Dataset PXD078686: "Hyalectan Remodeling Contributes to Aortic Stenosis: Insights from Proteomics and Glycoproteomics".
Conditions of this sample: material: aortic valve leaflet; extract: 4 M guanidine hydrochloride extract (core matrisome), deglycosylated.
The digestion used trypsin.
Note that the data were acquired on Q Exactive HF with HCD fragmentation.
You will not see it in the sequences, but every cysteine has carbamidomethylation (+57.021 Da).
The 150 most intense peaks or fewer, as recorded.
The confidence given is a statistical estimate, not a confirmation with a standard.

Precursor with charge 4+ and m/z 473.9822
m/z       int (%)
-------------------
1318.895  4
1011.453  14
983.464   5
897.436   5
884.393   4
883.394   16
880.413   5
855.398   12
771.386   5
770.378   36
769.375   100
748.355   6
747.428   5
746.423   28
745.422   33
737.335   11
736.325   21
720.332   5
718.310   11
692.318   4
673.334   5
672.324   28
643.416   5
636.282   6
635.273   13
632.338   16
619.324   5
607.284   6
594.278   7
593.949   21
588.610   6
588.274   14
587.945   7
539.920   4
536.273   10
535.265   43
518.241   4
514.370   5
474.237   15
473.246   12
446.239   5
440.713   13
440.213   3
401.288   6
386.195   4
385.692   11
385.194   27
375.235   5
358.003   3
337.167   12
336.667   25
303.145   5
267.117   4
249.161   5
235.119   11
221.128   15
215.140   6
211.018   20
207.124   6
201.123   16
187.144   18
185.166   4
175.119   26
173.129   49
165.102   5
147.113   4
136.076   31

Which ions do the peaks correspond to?
175.119 y1 +R | 375.235 y3 +SI | 535.265 y4 +C | 672.324 y5 +H | 336.667 y5^2 | 769.375 y6 +P | 385.194 y6^2 | 897.436 y7 +Q | 593.949 y14^3 | 619.324 b5 | 748.355 b6 +E | 518.241 y4-NH3 | 880.413 y7-NH3 | 440.213 y7-H2O^2 | 440.713 y7-NH3^2 | 249.161 a2 | 173.129 int(SI-CO) | 201.123 int(SI) | 207.124 int(PH-CO) | 235.119 int(PH) | 474.237 int(TFQP) | 136.076 immonium Y | 337.167 y5^2 13C | 385.692 y6^2 13C | 386.195 y6^2 13C2 | 536.273 y4 13C | 594.278 y14^3 13C | 770.378 y6 13C | 771.386 y6 13C2

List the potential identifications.
- LYREGETFQPHCSIR (very strong, 99%)

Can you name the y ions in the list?
y1, y3, y4, y5, y6, y7 and y14.